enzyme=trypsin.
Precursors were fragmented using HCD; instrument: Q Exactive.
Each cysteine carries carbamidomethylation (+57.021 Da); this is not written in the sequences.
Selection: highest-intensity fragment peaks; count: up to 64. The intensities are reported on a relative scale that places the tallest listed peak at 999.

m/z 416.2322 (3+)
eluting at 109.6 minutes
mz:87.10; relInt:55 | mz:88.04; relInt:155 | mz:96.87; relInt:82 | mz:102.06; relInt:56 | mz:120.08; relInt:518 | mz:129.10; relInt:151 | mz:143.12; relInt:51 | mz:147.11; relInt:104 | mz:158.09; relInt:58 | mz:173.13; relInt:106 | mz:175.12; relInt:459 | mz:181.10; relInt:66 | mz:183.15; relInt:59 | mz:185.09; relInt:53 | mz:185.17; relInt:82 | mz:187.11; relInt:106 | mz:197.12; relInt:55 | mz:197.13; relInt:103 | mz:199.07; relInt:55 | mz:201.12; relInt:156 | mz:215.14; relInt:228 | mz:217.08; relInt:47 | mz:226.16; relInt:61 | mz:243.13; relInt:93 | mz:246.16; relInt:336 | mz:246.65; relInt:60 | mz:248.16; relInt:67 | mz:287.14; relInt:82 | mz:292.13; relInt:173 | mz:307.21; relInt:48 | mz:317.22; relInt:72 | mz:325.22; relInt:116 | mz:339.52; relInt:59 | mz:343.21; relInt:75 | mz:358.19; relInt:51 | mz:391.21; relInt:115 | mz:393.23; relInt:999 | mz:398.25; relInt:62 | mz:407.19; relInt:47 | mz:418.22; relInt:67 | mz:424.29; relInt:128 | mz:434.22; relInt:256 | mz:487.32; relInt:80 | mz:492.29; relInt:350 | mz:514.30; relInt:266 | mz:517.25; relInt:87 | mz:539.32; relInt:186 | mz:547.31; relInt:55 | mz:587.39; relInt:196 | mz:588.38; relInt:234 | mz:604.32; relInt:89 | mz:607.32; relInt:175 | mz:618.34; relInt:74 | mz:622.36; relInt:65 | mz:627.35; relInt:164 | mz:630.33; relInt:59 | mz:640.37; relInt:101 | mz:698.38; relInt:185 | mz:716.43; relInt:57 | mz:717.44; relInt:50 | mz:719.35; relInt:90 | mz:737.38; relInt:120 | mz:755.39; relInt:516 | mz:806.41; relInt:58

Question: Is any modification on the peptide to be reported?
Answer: Nope.

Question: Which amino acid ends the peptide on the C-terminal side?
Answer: R = arginine.

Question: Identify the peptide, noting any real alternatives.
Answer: KPVVDTDVFAR
Match probability: 0.99

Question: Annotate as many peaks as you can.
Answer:
- 393.23: y3
- 120.08: immonium F
- 755.39: b7
- 175.12: y1
- 492.29: y4
- 246.16: y2
- 539.32: b5
- 607.32: y5
- 88.04: immonium D
- 424.29: b4
- 737.38: b7-H2O
- 325.22: b3
- 640.37: b6
- 622.36: b6-H2O
- 226.16: b2
- 246.65: y4++
- 158.09: y1-NH3
- 197.12: y3++
- 199.07: DT-H2O internal
- 307.21: b3-H2O
- 217.08: DT internal

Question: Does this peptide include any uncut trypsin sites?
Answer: Count: 0.

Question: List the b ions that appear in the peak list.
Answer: b2, b3, b4, b5, b6 and b7.

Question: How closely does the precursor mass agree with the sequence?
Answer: Calculated m/z 416.2312 implies an error of +2.4 ppm.